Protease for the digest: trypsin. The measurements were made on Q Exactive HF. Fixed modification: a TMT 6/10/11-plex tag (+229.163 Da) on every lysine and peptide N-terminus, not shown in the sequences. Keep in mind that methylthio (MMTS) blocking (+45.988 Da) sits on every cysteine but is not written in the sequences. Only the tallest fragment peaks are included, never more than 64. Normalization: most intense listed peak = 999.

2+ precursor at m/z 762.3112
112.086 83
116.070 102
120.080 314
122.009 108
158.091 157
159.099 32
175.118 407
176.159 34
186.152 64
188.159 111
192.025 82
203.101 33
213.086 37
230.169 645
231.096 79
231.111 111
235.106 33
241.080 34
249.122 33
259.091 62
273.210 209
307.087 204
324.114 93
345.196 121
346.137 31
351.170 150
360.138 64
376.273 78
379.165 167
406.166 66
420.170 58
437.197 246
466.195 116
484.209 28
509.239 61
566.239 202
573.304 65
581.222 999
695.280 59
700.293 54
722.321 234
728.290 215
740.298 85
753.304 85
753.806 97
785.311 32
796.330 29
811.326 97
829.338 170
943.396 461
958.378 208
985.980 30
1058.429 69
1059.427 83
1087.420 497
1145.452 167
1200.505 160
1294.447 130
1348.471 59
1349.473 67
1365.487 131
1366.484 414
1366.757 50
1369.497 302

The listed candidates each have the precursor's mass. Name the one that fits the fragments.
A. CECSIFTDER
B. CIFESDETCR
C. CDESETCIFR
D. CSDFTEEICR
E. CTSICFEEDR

CSDFTEEICR, labeled D.

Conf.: secure, 99%
Assignments: 175.118 (y1); 324.114 (y2); 437.197 (y3); 566.239 (y4); 695.280 (y5); 796.330 (y6); 943.396 (y7); 1058.429 (y8); 1145.452 (y9); 379.165 (b1); 466.195 (b2); 581.222 (b3); 728.290 (b4); 829.338 (b5); 958.378 (b6); 1087.420 (b7); 1200.505 (b8); 158.091 (y1-NH3); 307.087 (y2-NH3); 420.170 (y3-NH3); 811.326 (b5-H2O); 351.170 (a1); 700.293 (a4); 1059.427 (a7); 753.304 (p-H2O(2+)); 203.101 (internal-TE-CO); 213.086 (internal-TE-H2O); 231.096 (internal-TE); 231.111 (internal-FT-H2O); 241.080 (internal-EE-H2O); 249.122 (internal-FT); 259.091 (internal-EE); 360.138 (internal-TEE); 112.086 (imm(R-NH3)); 120.080 (imm(F)); 230.169 (whole tag); 753.806 (p-H2O(2+) isotope)